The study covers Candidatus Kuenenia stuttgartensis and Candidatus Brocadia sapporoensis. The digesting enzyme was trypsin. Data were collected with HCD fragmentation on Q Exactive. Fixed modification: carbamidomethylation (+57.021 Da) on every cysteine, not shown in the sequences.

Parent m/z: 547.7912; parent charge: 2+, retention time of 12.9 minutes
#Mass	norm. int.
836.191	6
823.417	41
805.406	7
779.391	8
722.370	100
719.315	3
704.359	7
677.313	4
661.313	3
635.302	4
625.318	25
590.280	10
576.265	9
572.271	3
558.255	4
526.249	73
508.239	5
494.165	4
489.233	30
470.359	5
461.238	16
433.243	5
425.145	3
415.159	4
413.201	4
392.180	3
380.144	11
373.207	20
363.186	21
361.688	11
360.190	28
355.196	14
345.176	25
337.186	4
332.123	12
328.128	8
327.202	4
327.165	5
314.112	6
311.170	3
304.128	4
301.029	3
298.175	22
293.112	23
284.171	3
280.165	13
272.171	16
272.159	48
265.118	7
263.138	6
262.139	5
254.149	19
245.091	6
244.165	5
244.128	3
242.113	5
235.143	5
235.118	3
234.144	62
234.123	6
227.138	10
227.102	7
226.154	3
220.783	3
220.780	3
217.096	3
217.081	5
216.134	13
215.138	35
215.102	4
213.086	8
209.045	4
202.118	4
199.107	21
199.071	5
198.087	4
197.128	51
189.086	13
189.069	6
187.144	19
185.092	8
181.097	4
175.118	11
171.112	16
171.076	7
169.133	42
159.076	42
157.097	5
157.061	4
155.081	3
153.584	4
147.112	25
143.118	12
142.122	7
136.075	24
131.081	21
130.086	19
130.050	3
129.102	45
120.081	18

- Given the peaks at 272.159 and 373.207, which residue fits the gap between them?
  Observed 101.048, residue mass 101.048, matched to threonine (T).

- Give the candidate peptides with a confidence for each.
  TGITPVYESK - 99%

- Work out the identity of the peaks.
  147.112 y1, 234.144 y2, 363.186 y3, 526.249 y4, 625.318 y5, 722.370 y6, 361.688 y6^2, 823.417 y7, 159.076 b2, 272.159 b3, 373.207 b4, 129.102 y1-H2O, 130.086 y1-NH3, 216.134 y2-H2O, 345.176 y3-H2O, 508.239 y4-H2O, 704.359 y6-H2O, 805.406 y7-H2O, 254.149 b3-H2O, 355.196 b4-H2O, 131.081 a2, 244.165 a3, 143.118 int(GI-CO), 169.133 int(PV-CO), 171.112 int(GI), 181.097 int(TP-H2O), 187.144 int(IT-CO), 189.086 int(ES-CO), 197.128 int(PV), 199.071 int(ES-H2O), 199.107 int(TP), 215.138 int(IT), 217.081 int(ES), 235.143 int(VY-CO), 263.138 int(VY), 265.118 int(YE-CO), 280.165 int(TPV-H2O), 293.112 int(YE), 298.175 int(TPV), 360.190 int(PVY), 380.144 int(YES), 392.180 int(VYE), 461.238 int(TPVY), 489.233 int(PVYE), 576.265 int(PVYES), 136.075 imm. Y

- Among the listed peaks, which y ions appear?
  y1, y2, y3, y4, y5, y6 and y7.

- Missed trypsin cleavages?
  It has none.

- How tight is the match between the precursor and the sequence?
  Calc. m/z 547.7900, error +2.1 ppm.